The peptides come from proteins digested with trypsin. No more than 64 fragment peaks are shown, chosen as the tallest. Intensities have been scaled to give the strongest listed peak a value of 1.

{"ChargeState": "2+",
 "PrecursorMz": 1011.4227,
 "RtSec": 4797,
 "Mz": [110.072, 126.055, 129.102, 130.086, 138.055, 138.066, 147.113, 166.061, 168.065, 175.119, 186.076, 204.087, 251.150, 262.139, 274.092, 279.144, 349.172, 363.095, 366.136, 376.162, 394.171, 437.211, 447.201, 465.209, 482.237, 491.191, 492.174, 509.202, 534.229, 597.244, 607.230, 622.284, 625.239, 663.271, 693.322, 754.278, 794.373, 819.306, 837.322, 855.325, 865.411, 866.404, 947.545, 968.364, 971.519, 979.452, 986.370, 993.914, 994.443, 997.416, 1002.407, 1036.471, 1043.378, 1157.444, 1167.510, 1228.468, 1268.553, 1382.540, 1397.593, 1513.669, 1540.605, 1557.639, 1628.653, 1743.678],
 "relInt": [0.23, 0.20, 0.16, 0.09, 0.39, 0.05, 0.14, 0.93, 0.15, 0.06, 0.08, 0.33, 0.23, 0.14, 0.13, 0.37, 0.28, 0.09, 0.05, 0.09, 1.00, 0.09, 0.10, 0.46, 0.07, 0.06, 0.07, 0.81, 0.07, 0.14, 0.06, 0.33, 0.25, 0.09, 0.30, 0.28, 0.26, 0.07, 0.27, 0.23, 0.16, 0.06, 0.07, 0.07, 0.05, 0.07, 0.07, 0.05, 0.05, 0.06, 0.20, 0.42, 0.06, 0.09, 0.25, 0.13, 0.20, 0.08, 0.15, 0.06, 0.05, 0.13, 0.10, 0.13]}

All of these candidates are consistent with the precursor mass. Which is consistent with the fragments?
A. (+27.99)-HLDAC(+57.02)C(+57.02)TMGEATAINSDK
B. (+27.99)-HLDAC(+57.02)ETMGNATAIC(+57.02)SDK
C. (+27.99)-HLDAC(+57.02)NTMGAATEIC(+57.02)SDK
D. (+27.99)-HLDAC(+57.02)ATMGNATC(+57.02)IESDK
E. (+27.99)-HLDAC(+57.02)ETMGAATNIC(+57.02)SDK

B, sequence (+27.99)-HLDAC(+57.02)ETMGNATAIC(+57.02)SDK. Matched b and y ions stand at 12 for A, 27 for B, 16 for C, 12 for D and 23 for E.

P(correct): 0.85
Peak identities: b(3) (394.171) | b(1) (166.061) | y(4) (509.202) | b(4) (465.209) | y(10) (1036.471) | b(2) (279.144) | y(5) (622.284) | y(6) (693.322) | y(3) (349.172) | b(6) (754.278) | b(7)-18 (837.322) | y(7) (794.373) | b(5) (625.239) | y(11) (1167.510) | immonium H (110.072) | a(2) (251.150) | b(7) (855.325) | prec-18^2 (1002.407) | y(12) (1268.553) | y(8) (865.411) | y(1)-18 (129.102) | y(13) (1397.593) | y(1) (147.113) | a(5) (597.244) | y(2) (262.139) | b(11) (1228.468) | y(14) (1557.639) | y(16) (1743.678) | b(4)-18 (447.201) | y(15) (1628.653) | y(1)-17 (130.086) | b(3)-18 (376.162) | a(4) (437.211) | internal C(+57.02)SD (363.095) | b(10) (1157.444) | b(13)-18 (1382.540) | b(8)-18 (968.364) | b(8) (986.370) | y(4)-17 (492.174) | y(9) (979.452) | b(9) (1043.378) | y(4)-18 (491.191) | b(5)-18 (607.230) | a(1) (138.066) | y(14)-17 (1540.605)